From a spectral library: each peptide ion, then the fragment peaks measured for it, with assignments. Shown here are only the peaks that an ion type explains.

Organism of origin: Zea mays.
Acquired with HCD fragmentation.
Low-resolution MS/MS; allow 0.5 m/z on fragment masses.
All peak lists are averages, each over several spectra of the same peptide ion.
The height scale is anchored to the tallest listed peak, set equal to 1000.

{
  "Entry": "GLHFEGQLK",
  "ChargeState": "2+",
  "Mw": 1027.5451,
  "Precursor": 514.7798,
  "mass_to_charge": [858.53,769.42,722.46,721.45,641.45,584.33,575.33,574.39,455.31,445.33,429.91,308.21,290.22,260.21,147.13,143.13,129.11],
  "int": [148,170,185,761,65,85,82,282,72,188,1000,355,359,153,302,200,289],
  "label": ["y7","b7","y6 13C","y6","b6","b5","y5 13C","y5","b4","y4","y7^2+","b3","b3-H2O","y2","y1","a2","y1-H2O"]
}
Match confidence: near certain, 99%

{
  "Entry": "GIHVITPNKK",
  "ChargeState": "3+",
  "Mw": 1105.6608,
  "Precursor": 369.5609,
  "mass_to_charge": [486.33,407.28,308.18,290.14,147.13,143.15],
  "int": [529,526,1000,475,615,556],
  "label": ["y4","b4","b3","b3-H2O","y1","a2"]
}
Match confidence: near certain, 99%

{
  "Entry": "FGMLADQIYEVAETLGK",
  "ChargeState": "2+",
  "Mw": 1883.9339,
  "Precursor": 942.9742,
  "mass_to_charge": [1437.66,1436.69,1366.60,1365.62,1251.59,1250.61,1122.51,1009.42,846.44,763.30,717.38,617.18,547.23,529.24,336.05],
  "int": [289,477,275,463,81,233,319,1000,274,121,352,137,290,91,736],
  "label": ["y13 13C","y13","y12 13C","y12","y11 13C","y11","y10","y9","y8","b7","y7","b6-H2O","y5","y5-H2O","b3"]
}
Match confidence: near certain, 99%

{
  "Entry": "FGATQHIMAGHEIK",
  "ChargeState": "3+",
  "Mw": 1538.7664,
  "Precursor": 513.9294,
  "mass_to_charge": [1035.60,898.58,785.51,697.14,668.51,654.46,633.10,526.30,518.44,260.27,205.15,177.16,147.17],
  "int": [416,574,949,1000,330,405,333,393,327,402,622,392,664],
  "label": ["y9","y8","y7","y13^2+","y12^2+","y6","y11^2+","y4","y9^2+","y2","b2","a2","y1"]
}
Match confidence: near certain, 99%